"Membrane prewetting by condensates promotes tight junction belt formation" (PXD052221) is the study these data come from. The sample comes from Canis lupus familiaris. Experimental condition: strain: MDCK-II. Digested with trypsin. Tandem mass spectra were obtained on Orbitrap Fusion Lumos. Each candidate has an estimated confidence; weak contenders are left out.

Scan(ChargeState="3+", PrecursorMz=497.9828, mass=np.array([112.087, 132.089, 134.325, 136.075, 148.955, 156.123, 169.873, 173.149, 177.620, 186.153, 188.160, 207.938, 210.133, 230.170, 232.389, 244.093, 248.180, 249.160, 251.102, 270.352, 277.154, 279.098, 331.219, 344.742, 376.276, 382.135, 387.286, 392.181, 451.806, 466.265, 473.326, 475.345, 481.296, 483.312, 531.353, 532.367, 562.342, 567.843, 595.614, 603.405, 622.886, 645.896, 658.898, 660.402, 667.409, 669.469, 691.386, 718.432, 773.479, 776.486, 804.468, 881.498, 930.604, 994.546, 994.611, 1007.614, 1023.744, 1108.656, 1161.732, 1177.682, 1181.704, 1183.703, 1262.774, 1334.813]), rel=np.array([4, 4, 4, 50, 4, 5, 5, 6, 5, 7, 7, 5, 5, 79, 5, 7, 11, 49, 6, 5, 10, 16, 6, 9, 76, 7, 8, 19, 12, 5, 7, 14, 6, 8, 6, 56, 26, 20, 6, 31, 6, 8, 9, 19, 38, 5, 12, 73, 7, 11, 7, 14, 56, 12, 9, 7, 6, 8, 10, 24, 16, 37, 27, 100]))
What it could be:
- (+229.16)-TK(+229.16)LEGEK(+229.16)	highly likely
Modified residues: a TMT 6/10/11-plex tag on the N-terminus, a TMT 6/10/11-plex tag on K2 and a TMT 6/10/11-plex tag on K7
Molecular formula: C58[13C]12H121N12[15N]3O19
Precursor mass error: -0.7 ppm
Share of listed intensity explained: 25%
Backbone bonds with an ion: 5 of 6
Protein match: Methionine adenosyltransferase 2 subunit beta (MAT2B, A0A8C0NJZ8)
Protein positions: 207-213
Protein's organism: Canis lupus
Measured neutral mass: 1490.927 Da
Ions assigned: intact tag = 230.170, b1 = 331.219, b2^2 = 344.742, y1 = 376.276, y3 = 562.342, y4 = 691.386, y5 = 804.468, b4 = 930.604, y6 = 1161.732